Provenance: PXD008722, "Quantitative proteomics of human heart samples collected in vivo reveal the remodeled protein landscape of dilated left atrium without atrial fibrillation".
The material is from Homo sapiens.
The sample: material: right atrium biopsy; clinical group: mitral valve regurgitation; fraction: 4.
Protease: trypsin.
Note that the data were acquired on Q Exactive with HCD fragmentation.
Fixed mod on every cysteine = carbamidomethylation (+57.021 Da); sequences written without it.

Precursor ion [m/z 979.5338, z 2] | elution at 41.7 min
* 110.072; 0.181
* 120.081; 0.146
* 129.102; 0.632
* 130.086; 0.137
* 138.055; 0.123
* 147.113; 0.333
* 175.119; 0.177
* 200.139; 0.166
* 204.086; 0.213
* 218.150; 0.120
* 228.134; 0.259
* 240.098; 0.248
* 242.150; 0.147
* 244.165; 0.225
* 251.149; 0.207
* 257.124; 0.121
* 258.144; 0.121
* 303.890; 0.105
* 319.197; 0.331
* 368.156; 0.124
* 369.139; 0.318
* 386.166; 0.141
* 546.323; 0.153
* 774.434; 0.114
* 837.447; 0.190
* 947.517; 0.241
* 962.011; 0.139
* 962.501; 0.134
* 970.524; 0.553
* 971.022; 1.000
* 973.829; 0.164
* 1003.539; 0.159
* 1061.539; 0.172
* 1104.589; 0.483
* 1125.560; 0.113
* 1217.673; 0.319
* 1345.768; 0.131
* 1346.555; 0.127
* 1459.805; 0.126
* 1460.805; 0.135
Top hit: QQELNKITTQLDQVTAK (secure)
PTMs: none
Calculated monoisotopic mass: 1957.0480 Da
Explained intensity: 71%
Bond coverage: 12 of 16
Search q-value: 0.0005
Species: Homo sapiens
Order taken from the database: T9-Q10, L11-D12, Q13-V14
Matched peaks:
- y1-H2O, 129.102
- y1-NH3, 130.086
- y1, 147.113
- y2-H2O, 200.139
- y2, 218.150
- int(LN), 228.134
- b2-NH3, 240.098
- int(QL), 242.150
- b2, 257.124
- y3, 319.197
- b3-H2O, 368.156
- b3-NH3, 369.139
- b3, 386.166
- y5, 546.323
- y7, 774.434
- b7-NH3, 837.447
- prec-H2O++, 970.524
- prec-NH3++, 971.022
- y9, 1003.539
- y10, 1104.589
- y11, 1217.673
- y12, 1345.768
- y13, 1459.805
- y13 M+1, 1460.805